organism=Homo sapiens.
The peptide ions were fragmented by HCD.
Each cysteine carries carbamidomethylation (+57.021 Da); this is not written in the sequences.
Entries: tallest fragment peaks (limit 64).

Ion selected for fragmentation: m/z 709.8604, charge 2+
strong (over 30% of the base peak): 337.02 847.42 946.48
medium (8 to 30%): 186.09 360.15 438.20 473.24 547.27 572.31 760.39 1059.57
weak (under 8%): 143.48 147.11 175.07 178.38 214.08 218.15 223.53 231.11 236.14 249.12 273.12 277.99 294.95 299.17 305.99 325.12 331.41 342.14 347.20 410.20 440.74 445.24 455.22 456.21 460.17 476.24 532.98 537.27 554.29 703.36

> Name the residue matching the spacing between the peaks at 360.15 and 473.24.
The interval measures 113.09 and matches leucine or isoleucine (L/I), residue mass 113.08.

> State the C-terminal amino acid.
Lysine, K.

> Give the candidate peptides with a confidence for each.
{"SSGQLVSGGVAEEAK": "very high"}

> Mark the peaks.
147.11 is y1; 175.07 is b2; 186.09 is internal GQ; 214.08 is b3-H2O; 218.15 is y2; 273.12 is internal SGQ; 299.17 is internal GQL; 342.14 is b4-H2O; 347.20 is y3; 360.15 is b4; 445.24 is a5; 455.22 is b5-H2O; 456.21 is b5-NH3; 473.24 is b5; 476.24 is y4; 547.27 is y5; 554.29 is b6-H2O; 572.31 is b6; 703.36 is y7; 760.39 is y8; 847.42 is y9; 946.48 is y10; 1059.57 is y11

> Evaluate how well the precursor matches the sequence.
From the calculated m/z, 709.8597, an error of +1.0 ppm follows.

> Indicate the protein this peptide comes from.
2-iminobutanoate/2-iminopropanoate deaminase (RIDA, P52758), residues 42 to 56.

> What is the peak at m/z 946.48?
At m/z 946.48: y10, corresponding to the last 10 residues (VSGGVAEEAK), charge 1+.

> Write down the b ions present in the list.
b2, b4, b5 and b6.